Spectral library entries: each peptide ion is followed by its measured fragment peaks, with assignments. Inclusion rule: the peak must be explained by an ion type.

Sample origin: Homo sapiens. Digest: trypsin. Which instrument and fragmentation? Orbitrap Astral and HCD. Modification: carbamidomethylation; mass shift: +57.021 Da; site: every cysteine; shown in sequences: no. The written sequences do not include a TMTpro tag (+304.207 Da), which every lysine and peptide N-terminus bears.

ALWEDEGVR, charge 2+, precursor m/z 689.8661
-----
112.0864 = 5 imm R-NH3
158.0920 = 5 y1-NH3
175.1186 = 38 y1
257.1592 = 5 y2-NH3
305.2136 = 11 intact tag
331.2082 = 42 y3
348.2567 = 7 a1
376.2517 = 25 b1
431.1531 = 4 int WED
442.2403 = 6 y4-H2O
443.2276 = 5 y4-NH3
460.2513 = 100 y4
489.3339 = 21 b2
558.2535 = 6 y5-NH3
575.2787 = 18 y5
647.4194 = 4 a3
675.4128 = 11 b3
704.3160 = 6 y6
804.4634 = 12 b4
890.3959 = 15 y7
919.4843 = 21 b5
1003.4875 = 8 y8
1048.5358 = 6 b6
1105.5562 = 7 b7
1204.6040 = 7 b8
-----
Reliability: very high, 99%

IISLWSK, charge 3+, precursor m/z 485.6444
-----
159.0914 = 100 imm W
226.1629 = 22 y1 2+
354.2066 = 37 y3-NH3 2+
418.3017 = 60 b1
433.3068 = 17 y1-H2O
451.3219 = 34 y1
479.6372 = 62 precursor-H2O 3+
531.3842 = 13 b2
538.3524 = 83 y2
600.4103 = 36 b3-H2O
618.4116 = 44 b3
731.4991 = 60 b4
907.5099 = 60 y5-NH3
-----
Reliability: high, 95%